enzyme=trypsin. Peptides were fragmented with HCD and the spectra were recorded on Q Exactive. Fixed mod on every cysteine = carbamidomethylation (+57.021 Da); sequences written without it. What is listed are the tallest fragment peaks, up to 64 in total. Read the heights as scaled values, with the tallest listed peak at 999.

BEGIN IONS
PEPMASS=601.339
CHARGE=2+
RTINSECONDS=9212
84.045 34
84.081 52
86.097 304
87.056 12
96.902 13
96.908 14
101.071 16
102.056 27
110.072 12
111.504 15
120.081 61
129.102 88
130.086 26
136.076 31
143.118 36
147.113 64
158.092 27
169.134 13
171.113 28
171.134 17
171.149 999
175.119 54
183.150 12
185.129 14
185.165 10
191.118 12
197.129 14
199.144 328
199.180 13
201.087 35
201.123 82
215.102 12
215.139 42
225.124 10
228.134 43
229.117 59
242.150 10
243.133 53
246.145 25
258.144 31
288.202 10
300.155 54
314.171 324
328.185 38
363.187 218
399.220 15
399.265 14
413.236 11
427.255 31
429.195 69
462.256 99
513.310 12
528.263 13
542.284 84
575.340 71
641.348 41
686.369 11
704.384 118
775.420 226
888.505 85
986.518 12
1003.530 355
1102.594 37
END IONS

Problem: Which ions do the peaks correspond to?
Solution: 147.113: y1 +K, 363.187: y3 +SE, 462.256: y4 +V, 575.340: y5 +L, 704.384: y6 +E, 775.420: y7 +A, 888.505: y8 +L, 1003.530: y9 +D, 1102.594: y10 +V, 199.144: b2 +VV, 314.171: b3 +D, 427.255: b4 +L, 129.102: y1-H2O, 130.086: y1-NH3, 258.144: y2-H2O, 686.369: y6-H2O, 171.149: a2, 185.129: int. LA, 201.087: int. AE, 201.123: int. DL-CO, 215.102: int. VD, 215.139: int. EL-CO, 225.124: int. EL-H2O, 229.117: int. DL, 243.133: int. EL, 300.155: int. DLA, 328.185: int. VDL, 429.195: int. DLAE, 84.045: imm E-H2O, 84.081: imm K-NH3, 86.097: imm L/I, 102.056: imm E

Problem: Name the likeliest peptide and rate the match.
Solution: VVDLAELVSEK (firm)

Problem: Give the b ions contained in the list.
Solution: b2, b3 and b4.

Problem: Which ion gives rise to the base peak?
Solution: The signal at m/z 171.149 corresponds to a2, namely the first 2 residues (VV), charge 1+, minus CO.